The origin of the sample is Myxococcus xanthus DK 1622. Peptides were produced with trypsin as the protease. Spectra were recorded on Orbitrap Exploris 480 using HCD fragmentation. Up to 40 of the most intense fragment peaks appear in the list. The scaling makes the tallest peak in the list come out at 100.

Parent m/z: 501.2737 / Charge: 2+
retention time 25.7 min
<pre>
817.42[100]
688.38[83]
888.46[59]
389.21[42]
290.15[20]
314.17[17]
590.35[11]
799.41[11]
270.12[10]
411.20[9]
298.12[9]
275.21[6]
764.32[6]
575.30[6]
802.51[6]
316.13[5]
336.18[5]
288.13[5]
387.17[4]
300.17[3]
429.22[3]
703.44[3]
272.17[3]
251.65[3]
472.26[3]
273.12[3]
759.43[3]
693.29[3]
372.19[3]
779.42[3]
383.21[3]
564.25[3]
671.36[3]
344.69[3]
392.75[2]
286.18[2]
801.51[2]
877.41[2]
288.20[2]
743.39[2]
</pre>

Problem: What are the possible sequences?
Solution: LAEWLVDR
Reliability: confident

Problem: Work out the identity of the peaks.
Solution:
- y2, 290.15
- y3, 389.21
- y4++, 251.65
- y5, 688.38
- y5++, 344.69
- y6, 817.42
- y7, 888.46
- b3, 314.17
- y2-NH3, 273.12
- y3-NH3, 372.19
- y5-NH3, 671.36
- y5-NH3++, 336.18
- y6-H2O, 799.41
- a3, 286.18
- int. WL-CO, 272.17
- int. WL, 300.17
- int. AEW, 387.17
- int. EWL-H2O, 411.20
- int. EWL, 429.22
Likely also present: EALNQALAEEMER/3 at m/z 501.91, with y4 564.25, y5 693.29, y6 764.32, y7 877.41